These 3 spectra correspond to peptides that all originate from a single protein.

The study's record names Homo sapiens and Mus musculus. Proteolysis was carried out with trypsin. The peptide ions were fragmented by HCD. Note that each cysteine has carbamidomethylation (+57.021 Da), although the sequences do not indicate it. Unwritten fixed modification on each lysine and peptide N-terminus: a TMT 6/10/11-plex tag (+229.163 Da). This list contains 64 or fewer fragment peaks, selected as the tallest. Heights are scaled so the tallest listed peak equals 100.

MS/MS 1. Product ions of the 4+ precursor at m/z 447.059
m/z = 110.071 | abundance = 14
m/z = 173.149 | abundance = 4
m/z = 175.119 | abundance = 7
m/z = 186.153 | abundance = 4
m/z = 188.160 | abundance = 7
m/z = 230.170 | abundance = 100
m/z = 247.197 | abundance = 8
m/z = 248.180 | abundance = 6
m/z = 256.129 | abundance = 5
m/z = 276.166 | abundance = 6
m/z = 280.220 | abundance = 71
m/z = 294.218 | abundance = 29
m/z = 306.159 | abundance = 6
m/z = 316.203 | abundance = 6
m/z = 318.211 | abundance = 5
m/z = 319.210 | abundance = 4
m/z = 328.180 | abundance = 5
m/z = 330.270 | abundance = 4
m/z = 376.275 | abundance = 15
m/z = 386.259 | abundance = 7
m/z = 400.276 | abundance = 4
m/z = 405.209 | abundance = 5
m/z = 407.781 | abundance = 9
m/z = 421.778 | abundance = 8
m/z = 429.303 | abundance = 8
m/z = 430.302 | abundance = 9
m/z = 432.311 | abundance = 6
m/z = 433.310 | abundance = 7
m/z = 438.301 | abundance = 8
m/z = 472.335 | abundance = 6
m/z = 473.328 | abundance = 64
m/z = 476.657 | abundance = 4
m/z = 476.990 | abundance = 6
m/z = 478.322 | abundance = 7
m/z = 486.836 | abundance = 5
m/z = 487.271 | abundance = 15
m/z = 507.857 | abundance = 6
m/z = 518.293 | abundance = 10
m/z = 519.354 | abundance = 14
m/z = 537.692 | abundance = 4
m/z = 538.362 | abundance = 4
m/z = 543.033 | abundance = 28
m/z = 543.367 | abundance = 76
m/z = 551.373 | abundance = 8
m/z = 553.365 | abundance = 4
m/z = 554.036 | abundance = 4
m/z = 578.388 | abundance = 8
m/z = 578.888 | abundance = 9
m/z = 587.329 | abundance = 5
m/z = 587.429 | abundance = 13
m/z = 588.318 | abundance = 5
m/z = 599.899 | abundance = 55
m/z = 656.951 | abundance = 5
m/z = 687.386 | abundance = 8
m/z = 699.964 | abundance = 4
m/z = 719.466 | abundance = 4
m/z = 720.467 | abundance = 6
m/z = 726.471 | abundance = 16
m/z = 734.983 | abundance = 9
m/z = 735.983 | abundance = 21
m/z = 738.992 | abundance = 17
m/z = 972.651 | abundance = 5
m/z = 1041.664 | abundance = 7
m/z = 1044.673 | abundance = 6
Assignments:
ion	m/z
cleaved tag	230.170
y2	473.328
y7^2	599.899
b1^2	294.218
internal-PSALK	726.471
y1	376.275
b1	587.429
y6^2	551.373
b6^3	438.301
b4^2	421.778
b3^2	386.259
b5^2	478.322
y5^2	507.857
y4^2	472.335
b6^2	656.951
internal-PSA	256.129
Ranking:
  KPSALKPK: 0.99

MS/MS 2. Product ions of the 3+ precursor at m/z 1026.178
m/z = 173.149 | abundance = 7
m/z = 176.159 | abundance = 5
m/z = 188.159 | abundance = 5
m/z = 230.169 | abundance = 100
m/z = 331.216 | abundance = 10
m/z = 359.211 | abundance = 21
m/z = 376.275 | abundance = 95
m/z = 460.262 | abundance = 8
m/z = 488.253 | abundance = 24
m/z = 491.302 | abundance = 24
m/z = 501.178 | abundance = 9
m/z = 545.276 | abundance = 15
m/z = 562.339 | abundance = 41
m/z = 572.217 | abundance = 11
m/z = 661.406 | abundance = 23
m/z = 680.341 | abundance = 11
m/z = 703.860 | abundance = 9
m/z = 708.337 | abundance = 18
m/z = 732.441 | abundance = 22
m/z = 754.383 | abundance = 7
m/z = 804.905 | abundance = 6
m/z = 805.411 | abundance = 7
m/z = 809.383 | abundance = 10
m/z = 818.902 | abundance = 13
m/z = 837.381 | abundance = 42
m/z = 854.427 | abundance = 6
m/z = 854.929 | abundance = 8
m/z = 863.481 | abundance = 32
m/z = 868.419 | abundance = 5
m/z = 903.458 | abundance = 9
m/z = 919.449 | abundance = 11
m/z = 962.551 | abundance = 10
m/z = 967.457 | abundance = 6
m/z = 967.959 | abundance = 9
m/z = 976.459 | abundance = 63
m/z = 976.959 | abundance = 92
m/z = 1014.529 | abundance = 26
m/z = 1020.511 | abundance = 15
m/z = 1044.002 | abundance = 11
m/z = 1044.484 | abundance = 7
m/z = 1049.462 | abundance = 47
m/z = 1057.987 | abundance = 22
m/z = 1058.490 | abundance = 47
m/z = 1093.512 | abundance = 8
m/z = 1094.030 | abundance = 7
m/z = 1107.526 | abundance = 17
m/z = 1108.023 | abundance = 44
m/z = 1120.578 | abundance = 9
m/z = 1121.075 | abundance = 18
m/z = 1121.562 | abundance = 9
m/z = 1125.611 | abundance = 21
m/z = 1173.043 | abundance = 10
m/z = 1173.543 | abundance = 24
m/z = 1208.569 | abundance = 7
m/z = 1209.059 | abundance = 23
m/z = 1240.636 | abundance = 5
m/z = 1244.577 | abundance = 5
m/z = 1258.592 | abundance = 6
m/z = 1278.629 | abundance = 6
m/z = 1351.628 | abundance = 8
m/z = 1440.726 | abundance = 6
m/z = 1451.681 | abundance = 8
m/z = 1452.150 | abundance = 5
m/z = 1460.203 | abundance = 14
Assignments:
ion	m/z
cleaved tag	230.169
y1	376.275
b13^2 isotope	976.959
b13^2	976.459
b14^2 isotope	1058.490
b7	1049.462
b15^2 isotope	1108.023
b5	837.381
y3	562.339
y6	863.481
y14^2	1014.529
b16^2 isotope	1173.543
y2	491.302
b2	488.253
y4	661.406
y5	732.441
b14^2	1057.987
y8	1125.611
b1	359.211
y16^2 isotope	1121.075
b4	708.337
b15^2	1107.526
b3	545.276
parent-17^3	1020.511
b10^2	818.902
a4	680.341
b16^2	1173.043
y7	962.551
a5	809.383
a1	331.216
b8^2	703.860
b13-18^2 isotope	967.959
y16^2	1120.578
b11^2 isotope	854.929
a2	460.262
b9^2	754.383
b17^2	1208.569
b13-18^2	967.457
b11^2	854.427
y11	1440.726
y9	1240.636
Ranking:
  EEGYEPDKTEAEDYVMAVADK: 0.99

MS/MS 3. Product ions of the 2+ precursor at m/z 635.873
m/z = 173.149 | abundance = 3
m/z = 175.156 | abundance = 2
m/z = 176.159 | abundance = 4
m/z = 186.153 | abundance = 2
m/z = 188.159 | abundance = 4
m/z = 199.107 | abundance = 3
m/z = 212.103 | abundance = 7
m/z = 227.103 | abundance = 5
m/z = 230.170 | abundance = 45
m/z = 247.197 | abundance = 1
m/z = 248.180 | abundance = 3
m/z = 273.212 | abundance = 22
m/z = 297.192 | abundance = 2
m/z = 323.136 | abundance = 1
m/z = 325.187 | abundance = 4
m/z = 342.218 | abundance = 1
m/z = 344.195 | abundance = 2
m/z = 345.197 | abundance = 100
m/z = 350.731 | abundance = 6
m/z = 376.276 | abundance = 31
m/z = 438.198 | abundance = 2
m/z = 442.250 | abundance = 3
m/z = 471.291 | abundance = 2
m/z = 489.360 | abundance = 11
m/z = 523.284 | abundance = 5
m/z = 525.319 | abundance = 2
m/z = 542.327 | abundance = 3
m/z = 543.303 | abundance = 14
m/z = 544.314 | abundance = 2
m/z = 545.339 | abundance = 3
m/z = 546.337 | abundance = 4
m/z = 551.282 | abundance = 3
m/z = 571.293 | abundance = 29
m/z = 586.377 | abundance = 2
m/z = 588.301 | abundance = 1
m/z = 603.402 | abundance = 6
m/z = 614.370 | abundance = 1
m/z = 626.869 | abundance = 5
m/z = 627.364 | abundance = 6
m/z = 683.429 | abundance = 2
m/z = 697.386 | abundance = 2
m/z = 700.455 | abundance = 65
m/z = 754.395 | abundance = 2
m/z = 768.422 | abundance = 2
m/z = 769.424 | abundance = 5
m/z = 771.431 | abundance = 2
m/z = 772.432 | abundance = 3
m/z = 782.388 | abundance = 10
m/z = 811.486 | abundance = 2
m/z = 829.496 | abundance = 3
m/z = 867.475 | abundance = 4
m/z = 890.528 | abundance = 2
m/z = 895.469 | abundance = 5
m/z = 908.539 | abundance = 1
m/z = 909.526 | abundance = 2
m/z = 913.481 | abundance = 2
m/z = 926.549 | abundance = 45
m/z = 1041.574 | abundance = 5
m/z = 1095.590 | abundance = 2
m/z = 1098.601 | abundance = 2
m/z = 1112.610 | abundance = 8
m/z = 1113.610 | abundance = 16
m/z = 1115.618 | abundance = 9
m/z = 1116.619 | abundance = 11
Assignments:
ion	m/z
b1	345.197
y4	700.455
cleaved tag	230.170
y6	926.549
y1	376.276
b3	571.293
a3	543.303
y2	489.360
b5	782.388
internal-PN	212.103
y4^2	350.731
parent-17^2	627.364
y3	603.402
internal-PE	227.103
b6	895.469
parent-18^2	626.869
a6	867.475
internal-PNI	325.187
internal-PE-28	199.107
y5	829.496
b2	442.250
internal-PEPNI	551.282
y5-18	811.486
internal-PEPN	438.198
a5	754.395
y4-17	683.429
y6-17	909.526
y3-17	586.377
y4-17^2	342.218
y6-18	908.539
Ranking:
  DPEPNIK: 0.99

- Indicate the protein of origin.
  Microtubule-associated protein 1B (Map1b, P14873, Mus musculus).